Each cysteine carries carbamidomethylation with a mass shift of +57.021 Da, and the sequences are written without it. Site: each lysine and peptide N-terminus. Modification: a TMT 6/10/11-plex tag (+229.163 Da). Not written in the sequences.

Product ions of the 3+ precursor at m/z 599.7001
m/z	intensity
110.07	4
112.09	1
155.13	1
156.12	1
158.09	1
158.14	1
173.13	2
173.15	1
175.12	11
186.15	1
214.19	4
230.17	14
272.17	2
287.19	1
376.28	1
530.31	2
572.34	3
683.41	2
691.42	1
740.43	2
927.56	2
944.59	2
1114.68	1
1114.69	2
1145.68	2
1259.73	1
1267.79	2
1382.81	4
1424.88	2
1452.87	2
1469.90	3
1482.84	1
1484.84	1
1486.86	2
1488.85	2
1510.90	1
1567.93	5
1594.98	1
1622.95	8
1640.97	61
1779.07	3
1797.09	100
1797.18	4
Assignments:
m/z 230.17: cleaved tag
m/z 376.28: y1
m/z 530.31: b3
m/z 691.42: y8^2
m/z 740.43: y4
m/z 927.56: b5-NH3
m/z 944.59: b5
m/z 1267.79: y7
m/z 1797.09: precursor
Peptide call: VSNKGLNSYK (confidence 90%)
Chemical formula: C72[13C]12H140N17[15N]3O22
Intensity explained: 47%
Backbone bonds with an ion: 5 of 9
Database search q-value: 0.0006
Taxon: Homo sapiens
Order not fixed by the main ion series: V1-S2, K4-G5, N7-Y9

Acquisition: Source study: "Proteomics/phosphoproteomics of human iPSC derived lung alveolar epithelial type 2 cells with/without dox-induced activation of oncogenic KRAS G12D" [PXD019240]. Sample species: Homo sapiens. Conditions of this sample: strain: iPSC line with NKX2-1 GFP and SFTPC tdTomato reporters; material: iPSC-derived alveolar epithelial type 2 cells; genotype: doxycycline-inducible KRAS G12D in AAVS1; extract: whole proteome; tmt mix: doxycycline vs vehicle. Digestion of the proteins employed trypsin. Which instrument? Q Exactive HF-X. Fragment m/z values are singly charged equivalents where a charge could be assigned, and as recorded otherwise.